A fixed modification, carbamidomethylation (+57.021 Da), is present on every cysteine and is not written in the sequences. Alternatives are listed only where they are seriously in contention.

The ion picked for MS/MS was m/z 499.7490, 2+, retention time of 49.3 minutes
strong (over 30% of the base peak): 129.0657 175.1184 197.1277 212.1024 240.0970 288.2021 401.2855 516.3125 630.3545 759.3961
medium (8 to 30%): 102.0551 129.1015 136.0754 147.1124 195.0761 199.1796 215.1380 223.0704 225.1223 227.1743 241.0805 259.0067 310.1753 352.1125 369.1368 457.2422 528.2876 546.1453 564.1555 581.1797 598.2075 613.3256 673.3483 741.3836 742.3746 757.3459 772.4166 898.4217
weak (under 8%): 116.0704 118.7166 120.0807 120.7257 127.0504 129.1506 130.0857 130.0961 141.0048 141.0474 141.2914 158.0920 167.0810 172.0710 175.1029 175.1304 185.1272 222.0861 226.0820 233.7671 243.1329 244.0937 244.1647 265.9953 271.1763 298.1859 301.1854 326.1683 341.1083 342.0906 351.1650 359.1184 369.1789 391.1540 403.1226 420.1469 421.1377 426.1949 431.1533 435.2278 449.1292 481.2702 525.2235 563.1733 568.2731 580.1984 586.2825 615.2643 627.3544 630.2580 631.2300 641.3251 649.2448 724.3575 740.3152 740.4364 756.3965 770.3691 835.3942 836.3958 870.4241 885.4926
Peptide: [-17.0265]-QQENDLIR
Probability correct: 0.99
Runners-up: none close
Mods: cyclisation to pyroglutamate on the N-terminus
Formula: C41H67N13O16
Monoisotopic mass: 997.4829 Da
Protein match: Ribosomal protein L30 ferredoxin-like fold domain-containing protein (AXG93_4492s1460, A0A176W789)
Protein positions: 60-67
Labelled peaks: 102.0551 -> imm E, 158.0920 -> y1-NH3, 175.1184 -> y1, 199.1796 -> internal LI-CO, 212.1024 -> a2, 222.0861 -> b2-H2O, 223.0704 -> b2-NH3, 226.0820 -> internal EN-H2O, 227.1743 -> internal LI, 240.0970 -> b2, 244.0937 -> internal EN, 271.1763 -> y2-NH3, 288.2021 -> y2, 341.1083 -> internal END-H2O, 352.1125 -> b3-NH3, 359.1184 -> internal END, 369.1368 -> b3, 401.2855 -> y3, 435.2278 -> y7-H2O^2+, 516.3125 -> y4, 580.1984 -> b5-H2O, 581.1797 -> b5-NH3, 598.2075 -> b5, 613.3256 -> y5-NH3, 630.3545 -> y5, 741.3836 -> y6-H2O, 742.3746 -> y6-NH3, 759.3961 -> y6, 870.4241 -> y7-NH3

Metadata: Organism of origin: Marchantia polymorpha. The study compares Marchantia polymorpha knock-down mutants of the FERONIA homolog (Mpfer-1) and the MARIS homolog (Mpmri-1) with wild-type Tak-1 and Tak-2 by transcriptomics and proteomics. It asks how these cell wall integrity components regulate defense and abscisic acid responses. Conditions of this sample: run type: fraction series; material: thallus with rhizoids; pooled conditions: Tak-1, Tak-2, Mpfer-1, Mpmri-1; extract: strong cation exchange fractionation; fraction: SCX fraction 5. Peptides were produced with trypsin as the protease. The peptide ions were fragmented by HCD; the mass spectrometer was Q Exactive Plus.